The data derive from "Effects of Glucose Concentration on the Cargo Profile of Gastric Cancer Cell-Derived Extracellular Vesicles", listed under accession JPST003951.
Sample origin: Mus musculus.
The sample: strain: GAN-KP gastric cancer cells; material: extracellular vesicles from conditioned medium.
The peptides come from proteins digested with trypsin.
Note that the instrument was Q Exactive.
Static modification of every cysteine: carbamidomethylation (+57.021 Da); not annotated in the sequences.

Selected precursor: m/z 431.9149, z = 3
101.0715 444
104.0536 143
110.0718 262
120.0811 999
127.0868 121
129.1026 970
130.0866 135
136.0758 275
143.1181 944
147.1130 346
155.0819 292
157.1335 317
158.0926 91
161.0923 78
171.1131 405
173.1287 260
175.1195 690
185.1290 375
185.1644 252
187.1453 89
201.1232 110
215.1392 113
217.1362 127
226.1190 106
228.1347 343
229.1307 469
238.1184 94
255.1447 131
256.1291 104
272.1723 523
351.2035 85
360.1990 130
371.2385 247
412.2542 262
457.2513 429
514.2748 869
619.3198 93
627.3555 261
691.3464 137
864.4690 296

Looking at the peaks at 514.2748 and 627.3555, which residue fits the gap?
The two peaks differ by 113.0807; this matches leucine or isoleucine (L/I), residue mass 113.0841.

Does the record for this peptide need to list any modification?
Nope.

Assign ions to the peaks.
514.2748	y_5
175.1195	y_1
229.1307	y_4++
101.0715	Q immonium
457.2513	y_4
185.1290	b_2
157.1335	a_2
864.4690	y_9-H2O
412.2542	b_4
627.3555	y_6
360.1990	y_3
256.1291	internal PGT
238.1184	internal PGT-H2O
158.0926	y_1-NH3

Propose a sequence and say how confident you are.
#1 IAVQPGTLGPQGR [very strong, 99%]